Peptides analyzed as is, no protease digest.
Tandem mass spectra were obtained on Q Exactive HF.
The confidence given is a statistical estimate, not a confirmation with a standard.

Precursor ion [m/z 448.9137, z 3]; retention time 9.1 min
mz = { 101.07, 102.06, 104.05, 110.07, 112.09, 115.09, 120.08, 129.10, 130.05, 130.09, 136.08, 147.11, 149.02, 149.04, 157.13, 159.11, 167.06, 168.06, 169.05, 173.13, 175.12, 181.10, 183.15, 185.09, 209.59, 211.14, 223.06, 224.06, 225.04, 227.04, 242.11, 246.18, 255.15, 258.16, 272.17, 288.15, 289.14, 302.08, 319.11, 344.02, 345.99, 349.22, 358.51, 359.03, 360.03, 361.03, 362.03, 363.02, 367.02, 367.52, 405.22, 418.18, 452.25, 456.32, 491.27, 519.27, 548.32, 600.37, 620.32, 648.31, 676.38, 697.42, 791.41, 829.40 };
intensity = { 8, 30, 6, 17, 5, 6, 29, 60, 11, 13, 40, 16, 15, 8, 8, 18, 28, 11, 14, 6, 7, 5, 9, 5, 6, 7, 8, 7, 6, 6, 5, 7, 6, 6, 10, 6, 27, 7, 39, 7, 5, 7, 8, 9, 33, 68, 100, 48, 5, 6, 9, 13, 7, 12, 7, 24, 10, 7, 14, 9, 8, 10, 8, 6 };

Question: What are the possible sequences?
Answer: RTFNEPGSPIVK
Conf.: 0.99

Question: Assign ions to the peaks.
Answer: immonium E 102.06, immonium R-NH3 112.09, immonium F 120.08, y(1)-H2O 129.10, y(1)-NH3 130.09, y(1) 147.11, y(2) 246.18, b(2) 258.16, y(7)++ 349.22, b(3) 405.22, y(4) 456.32, a(4) 491.27, b(4) 519.27, y(6) 600.37, a(5) 620.32, b(5) 648.31, y(7) 697.42